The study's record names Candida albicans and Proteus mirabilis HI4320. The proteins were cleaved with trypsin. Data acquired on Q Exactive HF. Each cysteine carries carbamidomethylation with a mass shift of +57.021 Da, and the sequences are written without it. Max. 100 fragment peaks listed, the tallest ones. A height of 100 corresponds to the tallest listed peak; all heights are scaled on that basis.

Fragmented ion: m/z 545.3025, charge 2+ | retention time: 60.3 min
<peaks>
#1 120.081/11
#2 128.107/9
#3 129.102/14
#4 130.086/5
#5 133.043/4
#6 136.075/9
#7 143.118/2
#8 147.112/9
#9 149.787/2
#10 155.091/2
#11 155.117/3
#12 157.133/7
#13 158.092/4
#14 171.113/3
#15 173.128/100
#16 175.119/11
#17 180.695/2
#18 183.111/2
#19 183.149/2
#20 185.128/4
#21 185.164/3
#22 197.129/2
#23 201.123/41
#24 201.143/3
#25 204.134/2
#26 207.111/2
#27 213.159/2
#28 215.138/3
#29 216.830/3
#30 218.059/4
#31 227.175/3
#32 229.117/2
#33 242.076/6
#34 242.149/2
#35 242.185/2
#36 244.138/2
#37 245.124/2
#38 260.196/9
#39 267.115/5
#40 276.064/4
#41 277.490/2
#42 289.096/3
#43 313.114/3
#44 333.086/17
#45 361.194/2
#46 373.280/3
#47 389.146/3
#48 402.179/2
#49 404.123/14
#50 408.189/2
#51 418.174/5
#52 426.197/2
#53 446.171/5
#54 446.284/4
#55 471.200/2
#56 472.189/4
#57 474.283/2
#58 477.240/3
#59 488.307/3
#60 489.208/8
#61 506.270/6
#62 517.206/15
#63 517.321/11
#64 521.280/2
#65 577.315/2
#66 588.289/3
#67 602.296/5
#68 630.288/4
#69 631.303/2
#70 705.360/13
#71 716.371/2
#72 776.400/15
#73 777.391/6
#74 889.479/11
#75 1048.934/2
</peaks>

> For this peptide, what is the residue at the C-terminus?
That is lysine (K).

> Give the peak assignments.
y1: 147.112
y2: 260.196
y3: 373.280
y4: 488.307
y6: 705.360
y7: 776.400
y8: 889.479
b2: 201.123
b6: 602.296
y1-H2O: 129.102
y1-NH3: 130.086
y2-H2O: 242.185
b2-H2O: 183.111
a2: 173.128
int(IA-CO): 157.133
int(IA): 185.128
int(VI-CO): 185.164
int(VI): 213.159
int(GC): 218.059
int(IL): 227.175
int(DI): 229.117
int(IAG): 242.149
int(CD): 276.064
int(AGC): 289.096
int(GCD): 333.086
int(CDI): 389.146
int(IAGC): 402.179
int(AGCD): 404.123
int(GCDI): 446.171
immonium C(cam): 133.043

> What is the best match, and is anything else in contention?
TVIAGCDILK
Certainty: 0.99
Alternative assignments: nothing close